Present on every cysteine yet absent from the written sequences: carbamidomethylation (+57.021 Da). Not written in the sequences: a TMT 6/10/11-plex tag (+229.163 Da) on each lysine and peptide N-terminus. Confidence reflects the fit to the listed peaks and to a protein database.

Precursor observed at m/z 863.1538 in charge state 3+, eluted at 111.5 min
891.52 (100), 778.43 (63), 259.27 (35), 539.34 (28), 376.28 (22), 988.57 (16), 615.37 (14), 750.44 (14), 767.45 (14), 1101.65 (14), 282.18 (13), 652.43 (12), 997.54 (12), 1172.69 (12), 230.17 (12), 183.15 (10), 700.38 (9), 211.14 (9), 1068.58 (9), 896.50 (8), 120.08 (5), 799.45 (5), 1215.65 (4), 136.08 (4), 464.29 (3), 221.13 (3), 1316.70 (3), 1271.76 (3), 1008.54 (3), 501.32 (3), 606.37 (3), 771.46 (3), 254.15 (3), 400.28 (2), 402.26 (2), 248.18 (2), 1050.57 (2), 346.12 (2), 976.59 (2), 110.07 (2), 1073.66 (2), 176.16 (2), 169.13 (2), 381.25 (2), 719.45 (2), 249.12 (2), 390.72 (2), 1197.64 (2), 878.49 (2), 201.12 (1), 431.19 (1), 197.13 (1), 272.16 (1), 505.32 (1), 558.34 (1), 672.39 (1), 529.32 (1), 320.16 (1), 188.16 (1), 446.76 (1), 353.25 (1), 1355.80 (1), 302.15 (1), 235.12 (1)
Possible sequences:
1. GITGGYLPIAVTFATEDIYK | 99%
Mods: only the fixed ones | Elemental formula: C116[13C]8H193N23[15N]2O34 | Error: +1.7 ppm | Share of listed intensity explained: 83% | Cleavages seen: 18 of 19 | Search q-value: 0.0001 | Taxon: Bacillus subtilis | Precursor neutral mass: 2586.440 Da
What each peak is:
- imm(F), 120.08
- imm(Y), 136.08
- int LP-CO, 183.15
- int VT, 201.12
- int LP, 211.14
- int TF-CO, 221.13
- cleaved tag, 230.17
- int TF, 249.12
- int ITG-H2O, 254.15
- int ITG, 272.16
- int PIA, 282.18
- int TFA-H2O, 302.15
- int TFA, 320.16
- int TED, 346.12
- y1, 376.28
- int PIAV, 381.25
- b2, 400.28
- b3, 501.32
- y2, 539.34
- b4, 558.34
- b5, 615.37
- y3, 652.43
- a6, 750.44
- y4, 767.45
- b6, 778.43
- y5-H2O, 878.49
- b7, 891.52
- y5, 896.50
- b8, 988.57
- y6, 997.54
- y7-H2O, 1050.57
- y7, 1068.58
- a9, 1073.66
- b9, 1101.65
- b10, 1172.69
- y8-H2O, 1197.64
- y8, 1215.65
- b11, 1271.76
- y9, 1316.70
Probably co-isolated: TAPSNVPVFNPAFDITPHDLISGIITEK, charge 4, m/z 863.73; its peaks: b2 402.26, y2 505.32, y3 606.37, b5 700.38, y4 719.45, b6 799.45, y7 976.59

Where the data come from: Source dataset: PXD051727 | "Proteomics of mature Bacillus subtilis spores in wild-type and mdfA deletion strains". Sample species: Bacillus subtilis PY79. The study asks how metabolic differentiation during sporulation, which depends on the mdfA (yjbA) gene, affects the proteome of mature Bacillus subtilis spores. Wild-type and mdfA deletion spores were labelled with two TMT10plex tags (129C and 130N), combined, and split into eight high-pH reversed-phase fractions. Conditions of this sample: strain: PY79; material: mature spores; extract: high pH reversed-phase peptide fraction; fraction: 6. Protease for the digest: trypsin. Note that the instrument was Orbitrap Fusion.